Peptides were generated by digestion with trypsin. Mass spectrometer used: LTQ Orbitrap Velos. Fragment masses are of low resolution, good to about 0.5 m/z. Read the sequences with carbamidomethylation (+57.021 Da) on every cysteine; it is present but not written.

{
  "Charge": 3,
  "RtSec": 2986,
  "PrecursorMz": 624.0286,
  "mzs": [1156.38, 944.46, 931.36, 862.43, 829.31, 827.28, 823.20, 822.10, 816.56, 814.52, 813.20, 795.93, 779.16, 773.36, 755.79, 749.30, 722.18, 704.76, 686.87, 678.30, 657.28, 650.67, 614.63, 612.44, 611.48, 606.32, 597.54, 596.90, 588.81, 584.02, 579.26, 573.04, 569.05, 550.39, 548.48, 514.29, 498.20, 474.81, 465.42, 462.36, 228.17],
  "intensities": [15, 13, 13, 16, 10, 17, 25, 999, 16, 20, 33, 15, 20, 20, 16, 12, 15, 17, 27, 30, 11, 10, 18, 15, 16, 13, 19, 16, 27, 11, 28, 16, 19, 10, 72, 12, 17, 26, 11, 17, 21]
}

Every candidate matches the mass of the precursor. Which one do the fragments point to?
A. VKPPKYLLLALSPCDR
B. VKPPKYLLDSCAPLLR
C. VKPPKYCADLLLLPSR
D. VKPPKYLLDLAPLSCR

B fits best. How many b and y ions does each candidate match? 6 for A, 10 for B, 6 for C and 8 for D.

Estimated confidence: confident, 99%
Peak identities: 228.17 -> b2 | 548.48 -> y14^3 | 579.26 -> y10^2 | 686.87 -> b12^2 | 773.36 -> y13^2 | 822.10 -> y14^2